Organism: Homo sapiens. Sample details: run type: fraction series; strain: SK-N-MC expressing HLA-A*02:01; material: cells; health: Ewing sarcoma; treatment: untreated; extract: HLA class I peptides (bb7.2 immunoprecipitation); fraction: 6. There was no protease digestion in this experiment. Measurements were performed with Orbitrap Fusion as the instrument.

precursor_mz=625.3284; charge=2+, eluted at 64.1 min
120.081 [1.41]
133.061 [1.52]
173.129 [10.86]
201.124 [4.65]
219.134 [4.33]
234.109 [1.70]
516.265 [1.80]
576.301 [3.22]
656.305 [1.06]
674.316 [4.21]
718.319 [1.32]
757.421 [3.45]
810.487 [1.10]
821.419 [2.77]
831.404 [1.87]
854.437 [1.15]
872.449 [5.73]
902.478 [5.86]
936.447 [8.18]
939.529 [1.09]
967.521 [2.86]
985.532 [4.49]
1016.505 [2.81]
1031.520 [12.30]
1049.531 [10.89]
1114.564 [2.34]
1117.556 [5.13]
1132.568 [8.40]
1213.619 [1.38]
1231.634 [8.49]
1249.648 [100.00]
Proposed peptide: SLIDM[Oxidation]RGIETV 99%
Chemical formula: C52H92N14O19S | Intensity explained: 83% | Backbone bonds with an ion: 6 of 10 | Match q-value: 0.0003 | Protein: Structural maintenance of chromosomes protein 6 (SMC6, Q96SB8) | Protein positions: 601-611 | Neutral mass: 1248.642 Da
Annotated peaks: 219.134 y2 +TV; 821.419 y7; 936.447 y8 +D; 1049.531 y9 +I; 201.124 b2 +SL; 902.478 b8; 1031.520 b9 +E; 516.265 b9++; 1132.568 b10 +T; 757.421 y7-CH4SO; 872.449 y8-CH4SO; 985.532 y9-CH4SO; 967.521 b9-CH4SO; 1114.564 b10-H2O; 173.129 a2; 1249.648 p
Probably mixed in: FQDPSVTQLTN, charge 2, m/z 625.31; its peaks: 133.061 y1; 234.109 y2; 576.301 y5; 674.316 b6; 1016.505 b9; 1117.556 b10